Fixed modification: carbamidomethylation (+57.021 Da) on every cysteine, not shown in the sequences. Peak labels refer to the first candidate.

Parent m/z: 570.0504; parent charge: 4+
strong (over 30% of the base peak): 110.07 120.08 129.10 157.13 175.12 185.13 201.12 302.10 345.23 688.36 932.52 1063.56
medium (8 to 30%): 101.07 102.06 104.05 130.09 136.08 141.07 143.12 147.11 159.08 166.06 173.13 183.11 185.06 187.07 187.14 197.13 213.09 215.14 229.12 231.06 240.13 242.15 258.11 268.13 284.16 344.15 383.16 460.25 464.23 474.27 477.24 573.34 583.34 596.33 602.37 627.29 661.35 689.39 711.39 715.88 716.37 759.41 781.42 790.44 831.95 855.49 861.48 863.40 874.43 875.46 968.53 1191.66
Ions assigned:
mz,ion
157.13,a2
175.12,y1
302.10,internal ADD
932.52,y9
345.23,y3
185.13,b2
1063.56,y10
861.48,y8
790.44,y7
875.46,y16^2+
101.07,imm. Q
474.27,y4
689.39,y6
716.37,y13-NH3^2+
102.06,imm. E
596.33,y11^2+
831.95,y15^2+
344.15,internal DDL
715.88,y13-H2O^2+
104.05,imm. M
1191.66,y11
602.37,y5
781.42,y14^2+
Best hit: LADDLSTLQEKMAATSKEVAR
Confidence in the match: high, 99%
Modified residues: none; Precursor error: +1.9 ppm; Matched intensity: 42%; Bonds covered: 14 of 20; Protein match: Nuclear mitotic apparatus protein 1 (NUMA1, Q14980); Neutral mass: 2276.172 Da; Residues whose order the peaks leave open: L1-A2, D3-L5, L8-E10, V19-A20

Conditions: Sample origin: Homo sapiens. Sample conditions: material: peripheral blood mononuclear cells; treatment: inflammatory stimulation plus dexamethasone; extract: nuclear proteins; method: Q Exactive LC-MS/MS. Proteolysis: trypsin. Fragmentation: HCD.